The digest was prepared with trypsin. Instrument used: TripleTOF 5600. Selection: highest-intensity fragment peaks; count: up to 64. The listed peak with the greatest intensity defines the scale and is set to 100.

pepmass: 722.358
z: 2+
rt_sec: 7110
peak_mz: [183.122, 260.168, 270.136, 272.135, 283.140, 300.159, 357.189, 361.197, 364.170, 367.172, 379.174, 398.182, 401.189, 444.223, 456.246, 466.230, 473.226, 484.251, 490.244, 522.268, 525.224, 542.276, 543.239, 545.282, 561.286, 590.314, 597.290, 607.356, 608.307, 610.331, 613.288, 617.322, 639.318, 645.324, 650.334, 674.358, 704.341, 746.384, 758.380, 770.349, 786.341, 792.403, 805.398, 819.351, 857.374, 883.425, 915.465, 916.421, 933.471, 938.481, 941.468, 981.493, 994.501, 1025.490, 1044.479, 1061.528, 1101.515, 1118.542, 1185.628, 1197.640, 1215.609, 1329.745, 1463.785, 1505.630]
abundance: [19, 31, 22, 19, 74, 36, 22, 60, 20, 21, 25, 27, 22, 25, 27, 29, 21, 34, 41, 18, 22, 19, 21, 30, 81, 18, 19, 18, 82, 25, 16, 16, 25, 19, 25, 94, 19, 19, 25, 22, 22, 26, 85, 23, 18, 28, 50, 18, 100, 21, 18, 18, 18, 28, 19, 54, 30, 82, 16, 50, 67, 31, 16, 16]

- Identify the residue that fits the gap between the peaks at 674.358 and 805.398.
  The gap is 131.040, which matches methionine (M), residue mass 131.040.

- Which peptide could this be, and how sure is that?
  IDPGQQMIAEWR
Estimated confidence: 95%

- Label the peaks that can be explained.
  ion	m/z
y(2)	361.197
y(3)	490.244
y(4)	561.286
y(5)	674.358
y(6)	805.398
y(7)	933.471
y(8)	1061.528
y(9)	1118.542
y(10)	1215.609
y(10)++	608.307
b(6)	639.318
b(7)	770.349
b(8)	883.425
y(3)-NH3	473.226
y(7)-H2O	915.465
y(7)-NH3	916.421
y(8)-NH3	1044.479
y(8)-H2O++	522.268
y(9)-NH3	1101.515
internal-PGQ	283.140

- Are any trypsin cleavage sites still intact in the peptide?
  Missed sites: 0.

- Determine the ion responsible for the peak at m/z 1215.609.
  m/z 1215.609 is assigned as y(10), that is, the last 10 residues (PGQQMIAEWR), charge 1+.

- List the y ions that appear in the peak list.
  y2, y3, y4, y5, y6, y7, y8, y9 and y10.